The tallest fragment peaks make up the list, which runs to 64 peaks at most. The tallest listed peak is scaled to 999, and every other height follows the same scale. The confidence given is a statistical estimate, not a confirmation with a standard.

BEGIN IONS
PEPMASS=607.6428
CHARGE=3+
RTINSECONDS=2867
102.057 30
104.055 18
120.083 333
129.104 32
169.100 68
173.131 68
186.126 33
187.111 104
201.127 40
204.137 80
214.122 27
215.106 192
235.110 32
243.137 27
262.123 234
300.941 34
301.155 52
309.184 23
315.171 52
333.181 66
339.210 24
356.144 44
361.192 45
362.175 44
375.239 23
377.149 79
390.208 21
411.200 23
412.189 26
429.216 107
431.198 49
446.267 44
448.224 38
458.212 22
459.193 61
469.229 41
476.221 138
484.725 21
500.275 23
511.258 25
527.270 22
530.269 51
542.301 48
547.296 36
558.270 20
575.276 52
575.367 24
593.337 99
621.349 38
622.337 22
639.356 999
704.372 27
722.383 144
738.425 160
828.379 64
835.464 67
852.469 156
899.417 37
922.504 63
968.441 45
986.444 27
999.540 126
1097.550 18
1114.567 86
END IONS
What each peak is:
204.137  y_2
333.181  y_3
446.267  y_4
593.337  y_5
722.383  y_6
835.464  y_7
922.504  y_8
356.144  b_3
469.229  b_4
828.379  b_9
899.417  b_10
986.444  b_11
129.104  y_1-H2O
186.126  y_2-H2O
187.111  y_2-NH3
315.171  y_3-H2O
704.372  y_6-H2O
968.441  b_11-H2O
484.725  b_11-H2O 2+
390.208  internal LEF
102.057  immonium E
104.055  immonium M
120.083  immonium F
Best candidate: MSHISTGGGASLEFIEGK 99%
Chemical formula: C78H125N21O27S
Theoretical neutral mass: 1819.8774 Da
Mass error: +16.0 ppm
Cleavages seen: 10 of 17
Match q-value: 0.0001
Protein match: Phosphoglycerate kinase (pgk, A0A1D2KJJ8)
Organism: Brochothrix thermosphacta
Neutral mass: 1819.907 Da
Order not shown by the fragments: M1-H3, S5-G9, G17-K18

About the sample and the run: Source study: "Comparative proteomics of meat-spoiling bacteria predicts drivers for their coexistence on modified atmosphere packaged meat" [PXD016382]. Experimental condition: material: bacterial cells; medium: meat simulation medium; time: exponential growth phase. The proteins had been digested by trypsin. The instrument in this experiment was Q Exactive HF-X; ions were fragmented by HCD.